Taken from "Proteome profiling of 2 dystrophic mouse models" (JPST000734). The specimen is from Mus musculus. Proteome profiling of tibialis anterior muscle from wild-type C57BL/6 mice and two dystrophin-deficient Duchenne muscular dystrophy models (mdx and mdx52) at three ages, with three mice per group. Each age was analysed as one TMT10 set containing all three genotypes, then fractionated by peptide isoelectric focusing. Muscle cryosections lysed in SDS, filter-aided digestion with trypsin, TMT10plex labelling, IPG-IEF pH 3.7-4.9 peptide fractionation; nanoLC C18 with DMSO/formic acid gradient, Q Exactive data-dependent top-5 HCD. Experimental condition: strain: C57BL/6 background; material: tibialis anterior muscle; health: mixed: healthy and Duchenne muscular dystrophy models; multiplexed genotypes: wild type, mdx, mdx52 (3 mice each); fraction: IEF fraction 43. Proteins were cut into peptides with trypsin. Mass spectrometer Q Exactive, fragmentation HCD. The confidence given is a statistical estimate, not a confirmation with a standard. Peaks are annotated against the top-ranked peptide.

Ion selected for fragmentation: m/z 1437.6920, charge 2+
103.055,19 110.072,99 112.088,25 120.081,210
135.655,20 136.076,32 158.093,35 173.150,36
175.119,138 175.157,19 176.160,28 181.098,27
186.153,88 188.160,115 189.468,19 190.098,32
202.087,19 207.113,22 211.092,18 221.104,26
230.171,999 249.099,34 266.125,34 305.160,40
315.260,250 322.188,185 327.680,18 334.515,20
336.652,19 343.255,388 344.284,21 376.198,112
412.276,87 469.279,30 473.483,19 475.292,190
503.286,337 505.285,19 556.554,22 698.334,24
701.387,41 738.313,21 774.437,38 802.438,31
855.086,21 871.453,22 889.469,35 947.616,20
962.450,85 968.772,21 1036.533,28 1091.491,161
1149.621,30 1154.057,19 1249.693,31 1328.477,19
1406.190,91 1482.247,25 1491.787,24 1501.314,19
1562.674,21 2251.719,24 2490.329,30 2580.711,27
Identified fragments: 175.119: y1, 322.188: y2, 343.255: b1, 503.286: b2, 701.387: b4, 802.438: b5, 889.469: b6, 1036.533: b7, 1149.621: b8, 1491.787: b11, 158.093: y1-NH3, 305.160: y2-NH3, 962.450: y7-CH4SO, 1091.491: y8-CH4SO, 871.453: b6-H2O, 315.260: a1, 475.292: a2, 774.437: a5, 266.125: internal HQ, 110.072: immonium H, 112.088: immonium R-NH3, 120.081: immonium F, 136.076: immonium Y, 230.171: cleaved tag
Possible identities: {"(tmt)-LC(cam)PTTSFLVENLDEHQM(ox)YEFR": "99%"}
PTMs: a TMT 6/10/11-plex tag on the N-terminus, carbamidomethylation on C2 and oxidation on M17; Molecular formula: C124[13C]4H193N30[15N]O40S2; Precursor mass error: +4.4 ppm; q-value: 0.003; Protein match: Titin (Ttn, A2ASS6); Observed mass: 2873.369 Da